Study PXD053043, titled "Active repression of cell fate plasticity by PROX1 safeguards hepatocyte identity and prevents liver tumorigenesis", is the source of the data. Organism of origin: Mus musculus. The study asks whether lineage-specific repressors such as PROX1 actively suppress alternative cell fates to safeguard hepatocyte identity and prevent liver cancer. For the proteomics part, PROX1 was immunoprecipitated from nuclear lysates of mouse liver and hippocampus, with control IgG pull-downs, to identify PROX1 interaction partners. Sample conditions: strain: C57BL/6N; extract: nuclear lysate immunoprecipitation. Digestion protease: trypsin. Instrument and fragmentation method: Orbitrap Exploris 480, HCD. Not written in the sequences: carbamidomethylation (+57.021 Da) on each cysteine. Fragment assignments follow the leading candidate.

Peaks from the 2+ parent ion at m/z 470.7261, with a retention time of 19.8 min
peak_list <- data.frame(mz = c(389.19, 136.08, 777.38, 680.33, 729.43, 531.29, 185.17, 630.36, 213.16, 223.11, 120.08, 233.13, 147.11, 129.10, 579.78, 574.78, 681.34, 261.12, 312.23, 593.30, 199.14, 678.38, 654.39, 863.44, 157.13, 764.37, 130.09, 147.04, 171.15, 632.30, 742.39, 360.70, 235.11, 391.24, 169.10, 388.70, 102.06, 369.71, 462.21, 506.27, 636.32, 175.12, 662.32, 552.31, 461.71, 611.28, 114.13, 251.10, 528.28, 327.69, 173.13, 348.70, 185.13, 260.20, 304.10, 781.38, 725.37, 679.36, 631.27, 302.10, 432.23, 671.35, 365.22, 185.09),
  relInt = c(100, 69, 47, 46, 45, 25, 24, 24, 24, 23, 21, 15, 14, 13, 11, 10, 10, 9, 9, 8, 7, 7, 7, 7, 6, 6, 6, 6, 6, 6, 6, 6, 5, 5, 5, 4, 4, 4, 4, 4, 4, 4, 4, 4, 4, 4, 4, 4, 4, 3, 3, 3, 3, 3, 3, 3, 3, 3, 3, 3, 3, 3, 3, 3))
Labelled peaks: 129.10: y1-H2O | 130.09: y1-NH3 | 136.08: immonium Y | 147.11: y1 | 185.09: int PS | 233.13: a2 | 260.20: y2 | 261.12: b2 | 389.19: y7^2 | 391.24: y3 | 506.27: y4 | 593.30: y5 | 631.27: int PSSN(deam)ML | 662.32: y6-H2O | 680.33: y6 | 777.38: y7
Possible peptides:
1) YPSSN(deam)MLK | firm
Monoisotopic mass: 939.4372 Da; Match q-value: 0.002; From protein: Prospero homeobox protein 1 (Prox1, P48437); Observed mass: 939.438 Da; Order not shown by the fragments: none